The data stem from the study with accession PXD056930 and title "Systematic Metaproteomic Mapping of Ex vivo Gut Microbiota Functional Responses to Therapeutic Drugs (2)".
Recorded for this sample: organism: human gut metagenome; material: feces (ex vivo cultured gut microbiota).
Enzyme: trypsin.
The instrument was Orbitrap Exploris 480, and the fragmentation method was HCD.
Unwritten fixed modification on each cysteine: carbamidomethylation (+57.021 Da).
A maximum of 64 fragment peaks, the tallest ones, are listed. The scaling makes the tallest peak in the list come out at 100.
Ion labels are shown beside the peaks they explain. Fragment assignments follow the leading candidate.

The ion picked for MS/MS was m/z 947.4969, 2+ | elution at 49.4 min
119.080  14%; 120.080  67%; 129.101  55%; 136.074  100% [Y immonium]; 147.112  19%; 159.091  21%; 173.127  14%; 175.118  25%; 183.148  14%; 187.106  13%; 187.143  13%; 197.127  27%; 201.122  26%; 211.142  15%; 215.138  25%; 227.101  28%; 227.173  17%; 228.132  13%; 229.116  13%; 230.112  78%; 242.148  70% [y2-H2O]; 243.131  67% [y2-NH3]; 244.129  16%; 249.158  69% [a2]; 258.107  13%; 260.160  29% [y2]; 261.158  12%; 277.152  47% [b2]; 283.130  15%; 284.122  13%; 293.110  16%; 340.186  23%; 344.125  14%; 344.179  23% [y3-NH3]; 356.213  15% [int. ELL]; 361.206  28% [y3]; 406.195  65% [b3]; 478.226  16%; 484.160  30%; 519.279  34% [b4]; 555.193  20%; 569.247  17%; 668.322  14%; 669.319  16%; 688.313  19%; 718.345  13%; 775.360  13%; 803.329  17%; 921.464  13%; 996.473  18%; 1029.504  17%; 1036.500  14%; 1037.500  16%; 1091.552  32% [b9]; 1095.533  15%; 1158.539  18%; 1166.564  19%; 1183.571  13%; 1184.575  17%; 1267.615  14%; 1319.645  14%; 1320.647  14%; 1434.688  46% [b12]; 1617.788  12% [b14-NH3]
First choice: IYELLDKTDIDDVTQL (confidence 90%)
Elemental formula: C84H136N18O31; Theoretical neutral mass: 1892.9619 Da; Matched intensity: 39%; Backbone bonds with an ion: 7 of 15; Neutral mass: 1892.979 Da; Cleavage: one end was not made by the enzyme; Order not shown by the fragments: I1-Y2, L5-D9, I10-D12, Q15-L16